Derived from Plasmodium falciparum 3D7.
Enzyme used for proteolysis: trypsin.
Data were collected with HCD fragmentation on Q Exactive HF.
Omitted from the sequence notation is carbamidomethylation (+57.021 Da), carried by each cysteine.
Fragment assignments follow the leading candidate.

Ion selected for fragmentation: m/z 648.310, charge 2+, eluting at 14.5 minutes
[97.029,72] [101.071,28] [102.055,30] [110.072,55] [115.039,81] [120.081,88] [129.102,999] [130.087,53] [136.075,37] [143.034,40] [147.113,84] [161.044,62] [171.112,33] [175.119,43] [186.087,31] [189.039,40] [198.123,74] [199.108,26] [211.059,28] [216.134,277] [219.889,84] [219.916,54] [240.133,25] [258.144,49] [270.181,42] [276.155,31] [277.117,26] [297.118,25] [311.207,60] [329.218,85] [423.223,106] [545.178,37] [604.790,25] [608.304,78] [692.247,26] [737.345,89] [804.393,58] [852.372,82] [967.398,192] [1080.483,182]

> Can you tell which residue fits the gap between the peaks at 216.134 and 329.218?
The peaks are 113.084 apart, matching leucine or isoleucine (L/I) with residue mass 113.084.

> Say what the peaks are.
imm Q = 101.071 | imm E = 102.055 | imm F = 120.081 | y(1)-H2O = 129.102 | y(1)-NH3 = 130.087 | y(1) = 147.113 | int. GQ = 186.087 | b(2)-H2O = 198.123 | b(2)-NH3 = 199.108 | b(2) = 216.134 | y(2)-H2O = 258.144 | y(2) = 276.155 | int. FE = 277.117 | b(3)-H2O = 311.207 | b(3) = 329.218 | y(3) = 423.223 | y(10)++ = 604.790 | y(5) = 608.304 | y(6) = 737.345 | y(7) = 852.372 | y(8) = 967.398 | y(9) = 1080.483

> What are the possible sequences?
{"SKIDDEGQFEK": "99%"}

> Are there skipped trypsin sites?
1 altogether: after K2.

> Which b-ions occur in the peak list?
b2 and b3.